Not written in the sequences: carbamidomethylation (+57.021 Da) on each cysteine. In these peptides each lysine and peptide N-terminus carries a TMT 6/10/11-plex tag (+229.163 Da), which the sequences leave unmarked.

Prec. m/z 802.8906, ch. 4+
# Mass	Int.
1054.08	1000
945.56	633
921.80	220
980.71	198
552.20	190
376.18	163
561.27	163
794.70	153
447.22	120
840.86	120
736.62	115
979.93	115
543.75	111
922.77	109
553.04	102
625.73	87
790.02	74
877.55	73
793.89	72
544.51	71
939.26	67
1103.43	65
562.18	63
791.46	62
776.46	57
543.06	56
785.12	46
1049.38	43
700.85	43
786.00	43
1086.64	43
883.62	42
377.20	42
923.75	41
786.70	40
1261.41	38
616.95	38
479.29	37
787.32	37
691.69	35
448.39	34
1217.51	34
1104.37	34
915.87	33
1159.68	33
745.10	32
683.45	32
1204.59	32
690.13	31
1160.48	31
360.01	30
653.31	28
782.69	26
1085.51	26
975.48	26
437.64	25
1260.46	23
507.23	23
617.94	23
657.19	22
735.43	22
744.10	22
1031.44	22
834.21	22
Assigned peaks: 376.18 = y1, 377.20 = y1 iso1, 447.22 = y2, 448.39 = y2 iso1, 552.20 = y8++, 561.27 = y3, 562.18 = y3 iso1, 625.73 = y9++, 736.62 = b13++, 776.46 = y5, 975.48 = b8, 979.93 = b17++, 1085.51 = y8-H2O, 1103.43 = y8, 1104.37 = y8 iso1, 1260.46 = b22++
Ranking:
* MGQAGSTISNSHAQPFDFPDDSQNAK: near certain
Monoisotopic mass: 3207.5297 Da; Error: +1.1 ppm; Intensity explained: 24%; Bonds covered: 9 of 25; Protein: Gap junction alpha-1 protein (Gja1, P23242); Protein's organism: Mus musculus; Neutral mass: 3207.533 Da

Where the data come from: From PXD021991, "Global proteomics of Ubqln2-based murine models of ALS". Species listed for the study: Homo sapiens and Mus musculus. Experimental condition: material: hippocampus; tmt channels: Ubqln2 knockout and wild type littermates mixed; method: TMT10-plex SPS-MS3, Orbitrap Fusion; fraction: 3. Enzyme used for proteolysis: trypsin. Peptide fragmentation: CID. Fragment m/z values are accurate only to about 0.5.